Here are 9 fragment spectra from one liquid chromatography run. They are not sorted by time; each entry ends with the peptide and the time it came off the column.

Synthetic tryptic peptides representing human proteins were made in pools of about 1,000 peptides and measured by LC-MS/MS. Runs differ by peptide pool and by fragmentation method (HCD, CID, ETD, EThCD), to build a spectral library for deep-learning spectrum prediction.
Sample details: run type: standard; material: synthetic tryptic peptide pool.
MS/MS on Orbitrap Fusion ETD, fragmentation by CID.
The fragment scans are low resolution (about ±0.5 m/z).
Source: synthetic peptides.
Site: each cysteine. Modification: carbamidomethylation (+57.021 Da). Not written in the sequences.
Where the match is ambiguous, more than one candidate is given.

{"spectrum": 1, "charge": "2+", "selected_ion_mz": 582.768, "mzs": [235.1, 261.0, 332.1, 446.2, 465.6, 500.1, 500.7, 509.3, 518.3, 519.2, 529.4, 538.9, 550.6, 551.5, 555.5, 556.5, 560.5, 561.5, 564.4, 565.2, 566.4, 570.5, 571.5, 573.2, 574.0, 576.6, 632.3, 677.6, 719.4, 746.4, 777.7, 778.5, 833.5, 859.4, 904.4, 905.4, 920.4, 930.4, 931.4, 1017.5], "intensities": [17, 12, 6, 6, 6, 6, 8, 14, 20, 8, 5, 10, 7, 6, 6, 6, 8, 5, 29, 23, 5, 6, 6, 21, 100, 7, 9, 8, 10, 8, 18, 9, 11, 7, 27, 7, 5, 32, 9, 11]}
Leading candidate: MEANSGRLASE - high, 99%
Peaks accounted for: y_2 at 235.1; b_2 at 261.0; b_3 at 332.1; b_4 at 446.2; b_10^2+ at 509.3; b_6-NH3 at 573.2; p-H2O^2+ at 574.0; y_6 at 632.3; y_7 at 719.4; b_7 at 746.4; y_8 at 833.5; b_8 at 859.4; y_9 at 904.4; y_9 13C at 905.4; b_9 at 930.4; b_9 13C at 931.4; b_10 at 1017.5
Retention time: 16.8 min

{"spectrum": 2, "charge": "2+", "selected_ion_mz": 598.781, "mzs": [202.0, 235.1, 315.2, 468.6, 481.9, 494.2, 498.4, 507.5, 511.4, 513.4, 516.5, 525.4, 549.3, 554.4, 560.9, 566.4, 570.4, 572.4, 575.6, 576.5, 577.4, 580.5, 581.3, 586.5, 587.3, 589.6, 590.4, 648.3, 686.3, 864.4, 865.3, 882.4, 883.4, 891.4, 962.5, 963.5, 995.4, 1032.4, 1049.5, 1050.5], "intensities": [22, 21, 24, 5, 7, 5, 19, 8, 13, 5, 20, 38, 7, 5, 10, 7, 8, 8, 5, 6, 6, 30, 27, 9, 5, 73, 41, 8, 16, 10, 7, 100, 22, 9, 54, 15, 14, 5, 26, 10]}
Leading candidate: SNLPVHQDASE - high, 99%
Peaks accounted for: b_2 at 202.0; y_2 at 235.1; b_3 at 315.2; b_9^2+ at 481.9; b_5-NH3 at 494.2; y_9^2+ at 498.4; b_5 at 511.4; b_10^2+ at 525.4; y_5 at 549.3; p-H2O^2+ at 589.6; b_6 at 648.3; y_6 at 686.3; y_8-H2O at 864.4; y_8 at 882.4; y_8 13C at 883.4; b_8 at 891.4; b_9 at 962.5; b_9 13C at 963.5; y_9 at 995.4; b_10-NH3 at 1032.4; b_10 at 1049.5; b_10 13C at 1050.5
Retention time: 17.8 min

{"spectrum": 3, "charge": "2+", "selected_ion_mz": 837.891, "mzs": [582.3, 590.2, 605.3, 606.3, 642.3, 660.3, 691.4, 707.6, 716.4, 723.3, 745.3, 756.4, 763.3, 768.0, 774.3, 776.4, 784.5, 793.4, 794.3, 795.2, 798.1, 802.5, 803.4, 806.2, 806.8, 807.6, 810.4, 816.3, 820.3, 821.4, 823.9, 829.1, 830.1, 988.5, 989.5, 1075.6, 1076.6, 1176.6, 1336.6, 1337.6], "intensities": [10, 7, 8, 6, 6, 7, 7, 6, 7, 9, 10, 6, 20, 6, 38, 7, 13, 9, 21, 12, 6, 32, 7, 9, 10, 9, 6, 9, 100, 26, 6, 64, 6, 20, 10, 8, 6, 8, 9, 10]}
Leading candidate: APGICTSPQSASQENK - high, 99%
Peaks accounted for: b_6-H2O at 582.3; y_5 at 605.3; y_13-H2O^2+ at 716.4; y_7-H2O at 745.3; a_8 at 756.4; y_7 at 763.3; b_8 at 784.5; y_15-H2O^2+ at 793.4; y_15^2+ at 802.5; p-H2O^2+ at 829.1; y_9 at 988.5; y_9 13C at 989.5; y_10 at 1075.6; y_10 13C at 1076.6; y_11 at 1176.6; y_12 at 1336.6
Retention time: 18.4 min

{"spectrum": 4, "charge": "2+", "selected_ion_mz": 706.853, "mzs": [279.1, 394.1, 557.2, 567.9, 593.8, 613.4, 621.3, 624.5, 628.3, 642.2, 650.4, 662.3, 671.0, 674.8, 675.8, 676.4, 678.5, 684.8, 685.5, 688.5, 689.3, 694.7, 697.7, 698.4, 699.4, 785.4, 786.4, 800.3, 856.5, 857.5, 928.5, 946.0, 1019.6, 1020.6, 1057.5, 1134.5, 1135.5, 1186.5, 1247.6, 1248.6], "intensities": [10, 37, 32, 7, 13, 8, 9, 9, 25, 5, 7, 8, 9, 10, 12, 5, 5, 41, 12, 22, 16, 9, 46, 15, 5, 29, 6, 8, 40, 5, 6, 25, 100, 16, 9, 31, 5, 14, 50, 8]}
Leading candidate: ILEEKTAAYDIM[+15.9949] - high, 99%
Peaks accounted for: y_2 at 279.1; y_3 at 394.1; y_4 at 557.2; b_10^2+ at 567.9; y_10^2+ at 593.8; b_5 at 613.4; b_11^2+ at 624.5; y_5 at 628.3; y_11^2+ at 650.4; p-H2O^2+ at 697.7; b_7 at 785.4; b_7 13C at 786.4; y_7 at 800.3; b_8 at 856.5; b_8 13C at 857.5; y_8 at 928.5; b_9 at 1019.6; b_9 13C at 1020.6; y_9 at 1057.5; b_10 at 1134.5; b_10 13C at 1135.5; y_10 at 1186.5; b_11 at 1247.6; b_11 13C at 1248.6
Retention time: 29.6 min

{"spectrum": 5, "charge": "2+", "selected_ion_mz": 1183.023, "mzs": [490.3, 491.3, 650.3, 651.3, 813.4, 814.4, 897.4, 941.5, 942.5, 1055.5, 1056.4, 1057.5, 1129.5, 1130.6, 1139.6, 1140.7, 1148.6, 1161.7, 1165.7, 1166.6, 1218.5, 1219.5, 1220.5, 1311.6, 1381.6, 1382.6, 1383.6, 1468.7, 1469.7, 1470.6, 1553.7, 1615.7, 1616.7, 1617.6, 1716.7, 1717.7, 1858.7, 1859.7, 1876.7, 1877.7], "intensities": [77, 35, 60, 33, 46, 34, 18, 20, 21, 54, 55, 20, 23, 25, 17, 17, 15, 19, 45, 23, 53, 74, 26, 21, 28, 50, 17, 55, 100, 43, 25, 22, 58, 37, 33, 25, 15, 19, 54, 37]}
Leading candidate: AAMFESLFSYYNQYCPAFR - high, 99%
Peaks accounted for: y_4 at 490.3; y_5 at 650.3; y_5 13C at 651.3; y_6 at 813.4; b_8 at 897.4; y_7 at 941.5; y_8 at 1055.5; b_10-H2O at 1129.5; y_9 at 1218.5; y_10 at 1381.6; y_11 at 1468.7; y_12 at 1615.7; b_15-NH3 at 1858.7; b_15-NH3 13C at 1859.7
Retention time: 55.1 min

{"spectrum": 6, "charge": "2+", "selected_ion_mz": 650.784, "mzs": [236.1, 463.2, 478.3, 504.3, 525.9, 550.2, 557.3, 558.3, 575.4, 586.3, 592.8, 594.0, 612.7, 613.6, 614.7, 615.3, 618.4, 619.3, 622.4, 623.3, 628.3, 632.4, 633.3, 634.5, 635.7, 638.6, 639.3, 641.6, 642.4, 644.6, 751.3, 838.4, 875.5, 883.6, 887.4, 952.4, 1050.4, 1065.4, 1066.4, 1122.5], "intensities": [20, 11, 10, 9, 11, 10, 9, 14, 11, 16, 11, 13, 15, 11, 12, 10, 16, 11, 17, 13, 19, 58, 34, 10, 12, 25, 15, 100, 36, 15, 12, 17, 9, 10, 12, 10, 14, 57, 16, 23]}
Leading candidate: SYYSHLSGGLGC - high, 99%
Peaks accounted for: y_2 at 236.1; y_5 at 463.2; y_10^2+ at 525.9; y_6 at 550.2; p-H2O^2+ at 641.6; b_6 at 751.3; b_7 at 838.4; y_9 at 887.4; b_9 at 952.4; y_10 at 1050.4; b_10 at 1065.4; b_10 13C at 1066.4; b_11 at 1122.5
Retention time: 30.3 min

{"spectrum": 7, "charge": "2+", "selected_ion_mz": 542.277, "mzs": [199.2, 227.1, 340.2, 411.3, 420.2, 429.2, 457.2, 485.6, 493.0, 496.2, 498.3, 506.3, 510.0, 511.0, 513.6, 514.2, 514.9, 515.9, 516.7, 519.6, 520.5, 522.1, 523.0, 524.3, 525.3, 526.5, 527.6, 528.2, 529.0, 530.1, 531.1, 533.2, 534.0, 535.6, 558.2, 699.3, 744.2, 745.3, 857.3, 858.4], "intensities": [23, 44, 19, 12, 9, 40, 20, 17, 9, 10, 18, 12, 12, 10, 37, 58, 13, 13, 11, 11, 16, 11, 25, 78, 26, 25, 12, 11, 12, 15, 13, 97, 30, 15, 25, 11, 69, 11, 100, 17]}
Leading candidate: ILIWTEDGH - high, 99%
Peaks accounted for: a_2 at 199.2; b_2 at 227.1; b_3 at 340.2; y_7^2+ at 429.2; y_4 at 457.2; a_4 at 498.3; p-H2O^2+ at 533.2; y_5 at 558.2; y_6 at 744.2; y_6 13C at 745.3; y_7 at 857.3; y_7 13C at 858.4
Retention time: 39.3 min

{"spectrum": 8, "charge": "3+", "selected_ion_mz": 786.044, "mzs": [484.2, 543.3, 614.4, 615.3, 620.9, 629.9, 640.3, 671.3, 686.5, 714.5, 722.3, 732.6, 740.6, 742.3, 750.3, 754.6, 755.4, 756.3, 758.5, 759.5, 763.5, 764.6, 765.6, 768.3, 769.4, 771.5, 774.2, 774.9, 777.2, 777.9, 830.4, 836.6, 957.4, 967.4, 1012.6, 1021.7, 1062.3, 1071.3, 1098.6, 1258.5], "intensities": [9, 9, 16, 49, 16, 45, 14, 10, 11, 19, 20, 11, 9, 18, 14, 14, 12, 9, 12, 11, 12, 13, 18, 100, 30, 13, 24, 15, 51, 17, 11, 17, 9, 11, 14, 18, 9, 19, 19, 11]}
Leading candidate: NTVEQLHYIPGHHTCYTASK - high, 99%
Peaks accounted for: y_8^2+ or b_8-H2O^2+ at 484.2; y_11-H2O^2+ at 620.9; y_11^2+ at 629.9; y_12^2+ or b_12-H2O^2+ at 686.5; y_18^3+ at 714.5; y_13^2+ at 768.3; y_7 at 830.4; y_14^2+ at 836.6; y_16^2+ or a_8 at 957.4; y_8 at 967.4; y_17-H2O^2+ at 1012.6; y_17^2+ at 1021.7; b_18^2+ or y_18-H2O^2+ at 1062.3; y_18^2+ at 1071.3; b_9 at 1098.6; y_11 at 1258.5
Retention time: 22.1 min

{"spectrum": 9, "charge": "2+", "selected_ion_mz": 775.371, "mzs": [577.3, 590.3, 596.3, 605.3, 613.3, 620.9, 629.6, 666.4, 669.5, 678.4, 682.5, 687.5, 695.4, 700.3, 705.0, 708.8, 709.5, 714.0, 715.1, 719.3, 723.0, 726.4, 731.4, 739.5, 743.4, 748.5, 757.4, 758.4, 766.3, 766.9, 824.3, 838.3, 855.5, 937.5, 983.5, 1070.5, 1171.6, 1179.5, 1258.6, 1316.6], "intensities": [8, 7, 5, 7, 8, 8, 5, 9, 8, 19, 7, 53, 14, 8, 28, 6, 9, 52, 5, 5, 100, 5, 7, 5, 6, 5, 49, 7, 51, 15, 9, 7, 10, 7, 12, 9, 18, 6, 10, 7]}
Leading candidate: GEIANQLEKSTSDAS - high, 99%
Peaks accounted for: y_11^2+ at 590.3; b_6-NH3 at 596.3; b_6 at 613.3; y_13^2+ at 682.5; b_13^2+ at 687.5; y_7 at 695.4; b_7-NH3 at 709.5; b_14-H2O^2+ at 714.0; b_14^2+ at 723.0; b_7 at 726.4; p-H2O^2+ at 766.3; y_8 at 824.3; b_8-NH3 at 838.3; b_8 at 855.5; y_9 at 937.5; b_9 at 983.5; b_10 at 1070.5; b_11 at 1171.6; y_11 at 1179.5; b_12 at 1258.6
Retention time: 25.6 min